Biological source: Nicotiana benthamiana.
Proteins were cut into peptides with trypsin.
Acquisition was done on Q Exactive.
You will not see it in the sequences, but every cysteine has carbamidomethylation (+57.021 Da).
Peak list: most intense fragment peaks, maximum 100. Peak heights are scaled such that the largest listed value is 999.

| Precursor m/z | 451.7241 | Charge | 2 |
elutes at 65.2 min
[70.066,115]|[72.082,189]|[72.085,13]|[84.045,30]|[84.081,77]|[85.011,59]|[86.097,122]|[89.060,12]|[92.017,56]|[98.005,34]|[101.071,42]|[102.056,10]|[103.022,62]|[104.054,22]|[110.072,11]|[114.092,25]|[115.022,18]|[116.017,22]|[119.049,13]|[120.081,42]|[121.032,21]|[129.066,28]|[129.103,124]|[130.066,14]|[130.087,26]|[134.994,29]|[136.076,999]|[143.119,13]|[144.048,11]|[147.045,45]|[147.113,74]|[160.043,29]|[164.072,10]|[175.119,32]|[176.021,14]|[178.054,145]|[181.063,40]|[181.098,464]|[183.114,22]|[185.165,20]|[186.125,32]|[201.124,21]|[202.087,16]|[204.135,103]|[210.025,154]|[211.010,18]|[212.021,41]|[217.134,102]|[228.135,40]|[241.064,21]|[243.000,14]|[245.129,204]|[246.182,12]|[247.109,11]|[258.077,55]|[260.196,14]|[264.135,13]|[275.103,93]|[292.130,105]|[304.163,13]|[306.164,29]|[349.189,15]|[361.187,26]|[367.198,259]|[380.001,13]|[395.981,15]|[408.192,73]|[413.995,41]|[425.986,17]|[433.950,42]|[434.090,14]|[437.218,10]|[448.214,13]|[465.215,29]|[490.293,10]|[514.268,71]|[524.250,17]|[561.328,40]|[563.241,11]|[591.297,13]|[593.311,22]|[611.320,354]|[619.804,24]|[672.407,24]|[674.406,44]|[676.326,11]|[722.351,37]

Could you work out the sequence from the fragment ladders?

For the precursor at m/z 451.7241 in charge state 2+, the neutral mass is 901.434 Da.

y series, read from the C-terminus, starting from water plus a proton (19.018):
y1 147.113: +128.095 = K
y2 204.135: +57.022 = G
y3 367.198: +163.063 = Y
y4 514.268: +147.070 = F
y5 611.320: +97.052 = P
Between the last y ion and the whole peptide (MH+): 291.12 = tentatively Q + Y, order unknown

So far the sequence reads [gap 291.12]PFYGK, with masses in place of the unread parts.

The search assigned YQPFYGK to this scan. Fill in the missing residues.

291.12 Da is YQ, whose residues add up to 291.122.
Peptide mass: 901.433 Da (calculated).

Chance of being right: 99%
Assigned peaks:
ion	m/z
imm(P)	70.07
imm(Q-NH3)	84.05
imm(K-NH3)	84.08
imm(Q)	101.07
imm(F)	120.08
y1-H2O	129.10
y1-NH3	130.09
imm(Y)	136.08
y1	147.11
y2-H2O	186.13
y2	204.14
int PF-CO	217.13
int PF	245.13
a2	264.14
b2-NH3	275.10
b2	292.13
y5^2+	306.16
y3-H2O	349.19
a3	361.19
y3	367.20
int PFY	408.19
int PFYG	465.22
y4	514.27
y5	611.32
y6-NH3	722.35